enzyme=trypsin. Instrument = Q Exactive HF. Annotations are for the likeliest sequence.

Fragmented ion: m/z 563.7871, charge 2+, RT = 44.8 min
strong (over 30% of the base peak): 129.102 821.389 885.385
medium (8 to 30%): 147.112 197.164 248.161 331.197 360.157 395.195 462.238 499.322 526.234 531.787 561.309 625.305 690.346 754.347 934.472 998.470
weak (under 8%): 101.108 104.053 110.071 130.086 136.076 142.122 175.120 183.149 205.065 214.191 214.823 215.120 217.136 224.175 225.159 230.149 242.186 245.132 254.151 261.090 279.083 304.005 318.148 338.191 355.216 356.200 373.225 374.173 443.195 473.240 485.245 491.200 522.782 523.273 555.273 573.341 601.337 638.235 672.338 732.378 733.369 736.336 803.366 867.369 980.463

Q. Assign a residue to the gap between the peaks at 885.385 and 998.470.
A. Between the peaks lies a gap of 113.085, matching leucine or isoleucine (L/I), for which the residue mass is 113.084.

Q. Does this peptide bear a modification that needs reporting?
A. Yes - oxidation on M7.

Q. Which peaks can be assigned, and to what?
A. y1 +K at 147.112; y2 +T at 248.161; y3 +M(ox) at 395.195; y4 +M at 526.234; y5 +V at 625.305; y6 +E at 754.347; y7 +M at 885.385; y7 2+ at 443.195; y8 +L at 998.470; b2 +KL at 242.186; b3 +M at 373.225; b5 +EV at 601.337; b6 +M at 732.378; b8 +M(ox)T at 980.463; y1-H2O at 129.102; y1-NH3 at 130.086; y2-H2O at 230.149; y3-CH4SO at 331.197; y4-CH4SO at 462.238; y5-CH4SO at 561.309; y6-CH4SO at 690.346; y6-H2O at 736.336; y7-CH4SO at 821.389; y7-H2O at 867.369; y8-CH4SO at 934.472; b2-H2O at 224.175; b2-NH3 at 225.159; b3-H2O at 355.216; b3-NH3 at 356.200; b4-NH3 at 485.245; a1 at 101.108; a2 at 214.191; a5 at 573.341; precursor-CH4SO 2+ at 531.787; precursor-NH3 2+ at 555.273; int MEV at 360.157; int LME at 374.173; int LMEV at 473.240; int MEVM at 491.200; imm(M) at 104.053

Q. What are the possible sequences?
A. KLMEVMM(ox)TK - 99%

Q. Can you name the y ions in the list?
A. y1, y2, y3, y4, y5, y6, y7 and y8.

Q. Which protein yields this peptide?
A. Ubiquinol cytochrome c oxidoreductase (HCBAA847_0084, A0AAI8MKK6), residues 21 to 29 (shared; other genes: 1).

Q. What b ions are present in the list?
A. b2, b3, b5, b6 and b8.